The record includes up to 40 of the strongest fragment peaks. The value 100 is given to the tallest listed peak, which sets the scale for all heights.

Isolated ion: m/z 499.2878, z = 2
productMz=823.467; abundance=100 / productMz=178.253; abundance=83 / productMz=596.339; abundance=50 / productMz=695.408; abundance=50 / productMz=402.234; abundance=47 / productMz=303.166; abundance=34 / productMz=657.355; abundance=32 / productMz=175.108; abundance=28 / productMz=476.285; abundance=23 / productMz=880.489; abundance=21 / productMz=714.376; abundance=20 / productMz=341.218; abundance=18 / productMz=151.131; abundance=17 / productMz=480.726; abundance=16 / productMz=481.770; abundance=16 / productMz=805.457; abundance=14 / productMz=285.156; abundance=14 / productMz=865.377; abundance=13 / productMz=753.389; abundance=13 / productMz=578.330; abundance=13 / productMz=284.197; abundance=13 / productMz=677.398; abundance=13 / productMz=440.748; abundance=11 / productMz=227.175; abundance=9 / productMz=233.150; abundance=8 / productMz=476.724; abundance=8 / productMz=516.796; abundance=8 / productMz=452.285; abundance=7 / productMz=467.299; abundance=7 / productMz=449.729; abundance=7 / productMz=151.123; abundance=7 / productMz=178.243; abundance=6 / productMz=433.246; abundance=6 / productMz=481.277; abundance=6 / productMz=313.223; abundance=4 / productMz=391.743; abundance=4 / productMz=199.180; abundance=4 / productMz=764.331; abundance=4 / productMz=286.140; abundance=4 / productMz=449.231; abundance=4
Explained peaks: b9 = 823.467; b7 = 596.339; b8 = 695.408; y4 = 402.234; y3 = 303.166; y7 = 657.355; y2 = 175.108; b10 = 880.489; y8 = 714.376; b4 = 341.218; b9-18 = 805.457; y3-18 = 285.156; y9-18 = 753.389; b7-18 = 578.330; b3 = 284.197; b8-18 = 677.398; b2 = 227.175; a4 = 313.223; a2 = 199.180; y3-17 = 286.140
Putative IDs:
- ILGGPGTVQGV (confidence 99%)
Modified residues: none
Theoretical neutral mass: 996.5604 Da
Error: +0.7 ppm
Matched intensity: 66%
Bond coverage: 7 of 10
From protein: Copper chaperone for superoxide dismutase (CCS, O14618)
Protein positions: 92-102
Stretches of unproven order: P5-T7

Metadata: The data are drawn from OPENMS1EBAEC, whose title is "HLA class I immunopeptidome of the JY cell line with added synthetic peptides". Origin (species): Homo sapiens. Recorded for this sample: strain: JY cell line. Which protease was used? None; the peptides were measured undigested. Fragmentation mode: CID.